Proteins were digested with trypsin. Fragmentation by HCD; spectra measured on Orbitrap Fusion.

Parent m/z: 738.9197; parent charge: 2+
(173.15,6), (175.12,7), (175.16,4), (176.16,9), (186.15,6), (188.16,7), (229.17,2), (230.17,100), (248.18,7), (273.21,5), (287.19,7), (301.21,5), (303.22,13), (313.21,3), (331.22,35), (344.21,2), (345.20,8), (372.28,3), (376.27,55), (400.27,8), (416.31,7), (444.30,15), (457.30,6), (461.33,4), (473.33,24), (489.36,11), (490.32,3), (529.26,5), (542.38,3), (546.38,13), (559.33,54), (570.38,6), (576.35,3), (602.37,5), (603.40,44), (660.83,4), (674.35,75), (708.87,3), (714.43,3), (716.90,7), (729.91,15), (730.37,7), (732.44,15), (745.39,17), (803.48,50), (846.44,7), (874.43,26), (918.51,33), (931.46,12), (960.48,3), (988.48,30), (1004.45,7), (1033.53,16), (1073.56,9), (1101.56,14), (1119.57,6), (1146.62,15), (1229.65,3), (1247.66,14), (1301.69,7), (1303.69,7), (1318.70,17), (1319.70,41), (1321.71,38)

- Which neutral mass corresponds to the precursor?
  It is 1475.825 Da, since (m/z − 1.00728) × 2 gives that value.

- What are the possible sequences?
  - [TMT6plex]-TLDDAEGGIK[TMT6plex] - very strong

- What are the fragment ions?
  y1 (376.27), y2 (489.36), y3 (546.38), y4 (603.40), y5 (732.44), y6 (803.48), y7 (918.51), y8 (1033.53), y9 (1146.62), b1 (331.22), b2 (444.30), b3 (559.33), b4 (674.35), b5 (745.39), b6 (874.43), b7 (931.46), b8 (988.48), b9 (1101.56), y5-18 (714.43), a1 (303.22), a2 (416.31), a6 (846.44), a8 (960.48), a9 (1073.56), parent-18^2 (729.91), intact tag (230.17)

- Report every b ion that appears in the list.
  b1, b2, b3, b4, b5, b6, b7, b8 and b9.

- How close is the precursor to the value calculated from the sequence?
  m/z (calc) = 738.9191; error = +0.8 ppm.

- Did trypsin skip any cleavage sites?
  No.